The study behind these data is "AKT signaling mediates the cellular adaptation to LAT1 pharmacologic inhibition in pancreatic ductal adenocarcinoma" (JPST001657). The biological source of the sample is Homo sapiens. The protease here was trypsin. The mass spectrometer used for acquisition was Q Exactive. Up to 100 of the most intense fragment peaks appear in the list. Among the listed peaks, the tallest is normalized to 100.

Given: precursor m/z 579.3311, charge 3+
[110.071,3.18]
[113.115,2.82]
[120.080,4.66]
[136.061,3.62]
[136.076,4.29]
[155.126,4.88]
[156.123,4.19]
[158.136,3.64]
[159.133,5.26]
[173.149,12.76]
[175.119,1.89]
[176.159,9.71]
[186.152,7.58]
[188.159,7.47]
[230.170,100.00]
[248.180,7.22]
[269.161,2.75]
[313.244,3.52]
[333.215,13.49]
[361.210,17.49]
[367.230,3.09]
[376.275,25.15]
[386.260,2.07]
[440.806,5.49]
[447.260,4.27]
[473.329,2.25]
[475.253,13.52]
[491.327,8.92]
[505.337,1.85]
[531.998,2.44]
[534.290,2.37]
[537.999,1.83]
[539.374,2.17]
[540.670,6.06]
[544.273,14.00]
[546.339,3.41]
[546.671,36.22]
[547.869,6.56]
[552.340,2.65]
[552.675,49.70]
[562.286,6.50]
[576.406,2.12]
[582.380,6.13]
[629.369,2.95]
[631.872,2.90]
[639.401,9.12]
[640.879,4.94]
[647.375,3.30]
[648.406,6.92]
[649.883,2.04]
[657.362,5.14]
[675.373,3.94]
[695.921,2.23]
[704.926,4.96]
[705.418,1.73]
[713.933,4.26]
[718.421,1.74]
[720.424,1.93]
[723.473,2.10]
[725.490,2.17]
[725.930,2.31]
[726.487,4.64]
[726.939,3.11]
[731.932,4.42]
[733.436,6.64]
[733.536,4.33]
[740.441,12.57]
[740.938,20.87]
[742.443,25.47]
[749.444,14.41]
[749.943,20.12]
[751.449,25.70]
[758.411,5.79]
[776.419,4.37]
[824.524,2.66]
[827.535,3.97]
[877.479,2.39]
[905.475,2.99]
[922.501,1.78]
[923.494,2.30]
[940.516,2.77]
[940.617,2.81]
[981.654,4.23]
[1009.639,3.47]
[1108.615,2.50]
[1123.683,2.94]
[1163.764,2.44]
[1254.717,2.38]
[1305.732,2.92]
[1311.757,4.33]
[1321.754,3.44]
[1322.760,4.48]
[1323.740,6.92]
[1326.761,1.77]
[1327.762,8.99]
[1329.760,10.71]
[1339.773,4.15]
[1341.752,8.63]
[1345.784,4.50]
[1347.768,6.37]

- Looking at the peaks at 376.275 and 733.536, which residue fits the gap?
  A gap of 357.261 fits lysine (K) with a TMT 6/10/11-plex tag, residue mass 357.258.

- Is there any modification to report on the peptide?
  Yes. Modification list: a TMT 6/10/11-plex tag on the N-terminus, phosphorylation on S3, a TMT 6/10/11-plex tag on K7 and a TMT 6/10/11-plex tag on K8.

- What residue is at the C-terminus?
  K = lysine.

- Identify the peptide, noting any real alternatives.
  (tmt)-MNS(ph)LTFK(tmt)K(tmt)
Certainty: 95%

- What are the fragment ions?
  120.080 F immonium
230.170 intact tag
333.215 a1
361.210 b1
376.275 y1
440.806 y3++
447.260 a2
475.253 b2
491.327 y4++
544.273 b3-H3PO4
546.671 parent-H3PO4+++
547.869 y5++
582.380 y6-H3PO4++
631.872 b7-H3PO4++
639.401 y7-H3PO4++
657.362 b4-H3PO4
733.536 y2
758.411 b5-H3PO4
905.475 b6-H3PO4
981.654 y4